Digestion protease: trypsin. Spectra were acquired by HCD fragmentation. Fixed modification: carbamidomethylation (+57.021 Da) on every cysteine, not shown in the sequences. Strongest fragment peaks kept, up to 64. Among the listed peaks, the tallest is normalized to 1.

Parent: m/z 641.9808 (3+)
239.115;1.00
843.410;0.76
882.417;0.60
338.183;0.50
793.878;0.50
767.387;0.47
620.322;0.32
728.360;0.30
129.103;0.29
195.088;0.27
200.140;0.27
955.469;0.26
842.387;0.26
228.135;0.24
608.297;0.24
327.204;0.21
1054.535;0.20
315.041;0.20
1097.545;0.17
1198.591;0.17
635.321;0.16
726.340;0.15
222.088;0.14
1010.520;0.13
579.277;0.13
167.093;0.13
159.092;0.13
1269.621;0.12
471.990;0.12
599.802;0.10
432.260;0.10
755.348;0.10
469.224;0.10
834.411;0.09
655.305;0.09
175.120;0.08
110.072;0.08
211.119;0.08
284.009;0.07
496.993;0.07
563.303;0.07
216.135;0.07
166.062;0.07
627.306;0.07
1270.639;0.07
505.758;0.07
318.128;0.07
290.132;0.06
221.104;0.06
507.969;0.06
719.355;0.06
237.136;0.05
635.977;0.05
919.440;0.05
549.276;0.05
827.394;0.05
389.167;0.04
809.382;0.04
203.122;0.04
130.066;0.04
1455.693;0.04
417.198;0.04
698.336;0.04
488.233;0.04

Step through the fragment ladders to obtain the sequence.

The neutral mass calculated from the precursor m/z 641.9808 and charge 3+ is 1922.921 Da.

In the y series, reading runs from the C-terminus and begins at water plus a proton (19.018):
y1 175.120: +156.102 = R
y? 432.260: +257.140 = a gap that may be E + K, or R + T (this step gives no order)
y? 563.303: +131.043 = M
y? 620.322: +57.019 = G
y? 767.387: +147.065 = F
y? 882.417: +115.030 = D
y? 1010.520: +128.103 = K
y? 1097.545: +87.025 = S
y? 1198.591: +101.046 = T
y? 1269.621: +71.030 = A
y? 1455.693: +186.072 = W
Going from the last y ion to the whole peptide (MH+): 468.23 = residues not identified by this step

Reading the b ions from the N-terminus, with a proton (1.007) as the start:
b2 239.115: +238.108 = a gap that may be H + T (this step gives no order)
b3 338.183: +99.068 = V
b4 469.224: +131.041 = M
b5 655.305: +186.081 = W
b6 726.340: +71.035 = A
b7 827.394: +101.054 = T

The steps fix <gap 238.108>VMWATSKDFGM<gap 257.140>R, where a mass stands for residues that they leave open.

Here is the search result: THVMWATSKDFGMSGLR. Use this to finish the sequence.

TH weighs 238.107, for the gap of 238.108.
SGL weighs 257.138, for the gap of 257.140.
Calculated mass 1922.913 Da; observed 1922.921 Da.

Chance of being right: 99%
Ions assigned:
m/z 110.072: Imm-H
m/z 159.092: Imm-W
m/z 175.120: y1
m/z 211.119: a2
m/z 216.135: int(SK)
m/z 221.104: b2-H2O
m/z 237.136: int(HV)
m/z 239.115: b2
m/z 290.132: int(MW-CO)
m/z 318.128: int(MW)
m/z 338.183: b3
m/z 389.167: int(MWA)
m/z 417.198: int(VMW)
m/z 432.260: y4
m/z 469.224: b4
m/z 488.233: int(VMWA)
m/z 505.758: y9++
m/z 549.276: y10++
m/z 563.303: y5
m/z 579.277: b10++
m/z 599.802: y11++
m/z 608.297: y16+++
m/z 620.322: y6
m/z 627.306: a5
m/z 635.321: y12++
m/z 635.977: precursor-H2O+++
m/z 655.305: b5
m/z 719.355: y13-H2O++
m/z 726.340: b6
m/z 728.360: y13++
m/z 767.387: y7
m/z 793.878: y14++
m/z 809.382: b7-H2O
m/z 827.394: b7
m/z 834.411: y15-H2O++
m/z 843.410: y15++
m/z 882.417: y8
m/z 1010.520: y9
m/z 1097.545: y10
m/z 1198.591: y11
m/z 1269.621: y12
m/z 1455.693: y13